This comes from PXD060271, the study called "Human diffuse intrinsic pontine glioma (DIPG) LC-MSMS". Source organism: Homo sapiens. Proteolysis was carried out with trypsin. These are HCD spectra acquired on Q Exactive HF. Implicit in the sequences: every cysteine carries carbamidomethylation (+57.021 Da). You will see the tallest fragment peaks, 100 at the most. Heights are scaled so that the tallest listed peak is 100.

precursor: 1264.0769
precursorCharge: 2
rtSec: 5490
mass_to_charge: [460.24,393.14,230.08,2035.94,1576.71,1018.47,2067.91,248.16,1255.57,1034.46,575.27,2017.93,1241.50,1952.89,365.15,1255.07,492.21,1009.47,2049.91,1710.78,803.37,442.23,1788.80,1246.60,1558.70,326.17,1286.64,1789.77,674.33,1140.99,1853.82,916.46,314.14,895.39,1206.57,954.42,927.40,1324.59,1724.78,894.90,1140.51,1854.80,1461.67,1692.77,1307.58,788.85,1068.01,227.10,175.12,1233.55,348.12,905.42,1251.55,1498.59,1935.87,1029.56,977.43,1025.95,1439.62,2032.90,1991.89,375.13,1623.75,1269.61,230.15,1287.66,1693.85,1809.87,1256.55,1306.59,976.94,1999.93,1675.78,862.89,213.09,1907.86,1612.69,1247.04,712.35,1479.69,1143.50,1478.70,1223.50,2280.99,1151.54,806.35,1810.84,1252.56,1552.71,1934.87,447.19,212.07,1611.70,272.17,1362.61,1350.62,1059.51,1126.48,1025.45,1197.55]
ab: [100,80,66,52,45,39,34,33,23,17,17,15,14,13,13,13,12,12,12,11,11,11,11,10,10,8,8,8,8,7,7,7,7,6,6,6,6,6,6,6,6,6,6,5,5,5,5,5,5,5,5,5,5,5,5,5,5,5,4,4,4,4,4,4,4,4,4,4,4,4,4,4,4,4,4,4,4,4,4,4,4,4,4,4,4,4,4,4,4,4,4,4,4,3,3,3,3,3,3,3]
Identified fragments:
248.16	y2
460.24	y4
575.27	y5
674.33	y6
803.37	y7
916.46	y8
1029.56	y9
1286.64	y11
1439.62	y12
1552.71	y13
1623.75	y14
1710.78	y15
1809.87	y16
905.42	y16^2+
2035.94	y18
1018.47	y18^2+
1068.01	y19^2+
1206.57	y21^2+
230.08	b2
393.14	b3
492.21	b4
1241.50	b11
1498.59	b13
1611.70	b14
1724.78	b15
1853.82	b16
1952.89	b17
2067.91	b18
230.15	y2-18
442.23	y4-18
1269.61	y11-17
1692.77	y15-18
2017.93	y18-18
1009.47	y18-18^2+
1059.51	y19-17^2+
1197.55	y21-18^2+
212.07	b2-18
375.13	b3-18
1223.50	b11-18
1934.87	b17-18
1935.87	b17-17
2049.91	b18-18
365.15	a3
1255.07	parent-18^2+
1255.57	parent-17^2+
213.09	DP internal
227.10	PE internal
314.14	PDT internal
326.17	VPE internal
1612.69	b14 iso1
Match: DNYVPEVSALDQEIIEVDPDTK with a calcium ion in place of two protons (+37.947 Da) (unlocalised)
Probability correct: 0.90
Species: Homo sapiens
Precursor neutral mass: 2526.139 Da